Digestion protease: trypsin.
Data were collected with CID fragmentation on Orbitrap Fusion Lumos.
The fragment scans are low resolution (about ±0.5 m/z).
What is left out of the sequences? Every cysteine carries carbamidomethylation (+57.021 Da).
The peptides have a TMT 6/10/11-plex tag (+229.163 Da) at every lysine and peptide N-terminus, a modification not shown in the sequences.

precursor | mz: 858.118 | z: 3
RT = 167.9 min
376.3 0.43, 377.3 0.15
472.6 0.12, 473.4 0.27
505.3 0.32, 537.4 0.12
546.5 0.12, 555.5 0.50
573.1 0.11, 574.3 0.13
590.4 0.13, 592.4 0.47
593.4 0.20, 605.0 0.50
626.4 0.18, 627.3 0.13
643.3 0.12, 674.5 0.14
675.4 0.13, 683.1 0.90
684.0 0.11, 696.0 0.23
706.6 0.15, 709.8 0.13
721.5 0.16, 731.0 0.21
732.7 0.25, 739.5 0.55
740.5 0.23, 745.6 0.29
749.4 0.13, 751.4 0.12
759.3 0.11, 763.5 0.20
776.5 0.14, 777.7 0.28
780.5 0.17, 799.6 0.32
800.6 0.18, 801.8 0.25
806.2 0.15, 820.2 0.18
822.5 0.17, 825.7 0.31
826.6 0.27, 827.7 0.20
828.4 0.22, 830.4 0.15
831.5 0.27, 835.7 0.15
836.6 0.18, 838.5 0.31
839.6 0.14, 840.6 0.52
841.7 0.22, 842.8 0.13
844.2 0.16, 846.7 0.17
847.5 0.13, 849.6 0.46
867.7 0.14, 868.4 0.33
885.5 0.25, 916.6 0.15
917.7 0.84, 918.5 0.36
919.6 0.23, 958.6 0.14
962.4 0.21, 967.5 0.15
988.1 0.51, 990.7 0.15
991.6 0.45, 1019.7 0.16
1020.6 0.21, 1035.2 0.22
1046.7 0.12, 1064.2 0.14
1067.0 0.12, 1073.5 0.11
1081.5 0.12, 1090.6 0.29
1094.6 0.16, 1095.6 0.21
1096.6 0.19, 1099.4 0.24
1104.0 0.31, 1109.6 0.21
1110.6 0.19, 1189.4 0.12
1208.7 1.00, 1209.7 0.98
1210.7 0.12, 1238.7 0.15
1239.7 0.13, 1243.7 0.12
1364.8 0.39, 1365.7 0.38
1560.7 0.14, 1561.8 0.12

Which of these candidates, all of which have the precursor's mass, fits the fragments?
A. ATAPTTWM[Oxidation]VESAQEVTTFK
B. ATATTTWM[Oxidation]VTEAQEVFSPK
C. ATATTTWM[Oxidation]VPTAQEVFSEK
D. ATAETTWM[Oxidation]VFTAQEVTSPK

C, peptide ATATTTWM[Oxidation]VPTAQEVFSEK. Matching b and y ions: 5 for A, 12 for B, 18 for C and 4 for D.

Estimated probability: 99%
Peaks accounted for: 1208.7 b9; 683.1 y10++; 917.7 b15++; 739.5 y4 or b12++; 605.0 b9++; 592.4 y3; 376.3 y1; 1364.8 y10; 1365.7 y10 13C; 868.4 b14++; 505.3 y2; 838.5 y5; 473.4 b3; 732.7 y11++; 1109.6 b8; 1095.6 y7; 593.4 y3 13C; 721.5 y4-H2O; 967.5 y6; 806.2 y12++; 377.3 y1 13C; 776.5 b6; 839.6 y5 13C